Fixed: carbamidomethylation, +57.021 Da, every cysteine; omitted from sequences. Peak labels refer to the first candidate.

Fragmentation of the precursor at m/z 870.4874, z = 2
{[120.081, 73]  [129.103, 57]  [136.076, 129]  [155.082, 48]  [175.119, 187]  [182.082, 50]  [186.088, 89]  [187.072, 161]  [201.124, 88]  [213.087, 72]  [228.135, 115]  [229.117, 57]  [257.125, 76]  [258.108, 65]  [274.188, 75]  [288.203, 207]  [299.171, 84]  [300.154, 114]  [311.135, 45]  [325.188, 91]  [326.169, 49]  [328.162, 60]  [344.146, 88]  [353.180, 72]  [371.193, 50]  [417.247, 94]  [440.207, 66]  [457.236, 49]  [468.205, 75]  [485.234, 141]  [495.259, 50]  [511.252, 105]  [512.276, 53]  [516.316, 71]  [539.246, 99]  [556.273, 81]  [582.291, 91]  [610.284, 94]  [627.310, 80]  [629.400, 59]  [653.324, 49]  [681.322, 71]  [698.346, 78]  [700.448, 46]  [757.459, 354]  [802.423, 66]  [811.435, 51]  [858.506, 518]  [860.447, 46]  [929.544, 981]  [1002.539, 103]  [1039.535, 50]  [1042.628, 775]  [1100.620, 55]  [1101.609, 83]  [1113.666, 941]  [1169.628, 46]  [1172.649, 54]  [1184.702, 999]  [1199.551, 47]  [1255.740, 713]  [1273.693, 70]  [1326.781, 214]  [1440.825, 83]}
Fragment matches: 1184.702 y12, 929.544 y9, 1113.666 y11, 1042.628 y10, 1255.740 y13, 858.506 y8, 757.459 y7, 1326.781 y14, 288.203 y2, 175.119 y1, 187.072 b2, 485.234 b5, 228.135 int LN, 300.154 b3, 539.246 b6-NH3, 417.247 y3, 610.284 b7-NH3, 186.088 int NA, 201.124 int VE-CO, 299.171 int LNA, 1440.825 y15, 556.273 b6, 627.310 b7, 698.346 b8, 257.125 int NAA, 516.316 y4, 681.322 b8-NH3, 328.162 int NAAA, 629.400 y5, 229.117 int VE, 811.435 b9
Candidate: GELNAAAALATGALVELR
Match confidence: 99%
Modifications: none
Formula: C75H130N22O25
Monoisotopic mass: 1738.9577 Da
Mass error: +1.4 ppm
Bond coverage: 15 of 17
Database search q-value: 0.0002
Measured neutral mass: 1738.960 Da

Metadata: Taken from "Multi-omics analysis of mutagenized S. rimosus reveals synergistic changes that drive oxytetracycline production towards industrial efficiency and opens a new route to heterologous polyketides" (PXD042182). This one is from Streptomyces rimosus subsp. rimosus. Multi-omics comparison of wild-type Streptomyces rimosus with a classical-mutagenesis oxytetracycline hyperproducer, and a derivative in which the oxytetracycline cluster was deleted, grown in mannitol minimal medium. Label-free proteomes were taken during the oxytetracycline production phase (24 h) in biological triplicates. The runs here are MaxQuant peak-list partitions that each contain spectra from all samples. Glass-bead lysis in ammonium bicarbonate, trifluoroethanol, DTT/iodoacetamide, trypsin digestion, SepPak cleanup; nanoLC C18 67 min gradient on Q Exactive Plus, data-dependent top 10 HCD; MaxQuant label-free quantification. Proteolysis: trypsin. Processing: isotope clusters collapsed and converted to charge 1; other peaks left as measured.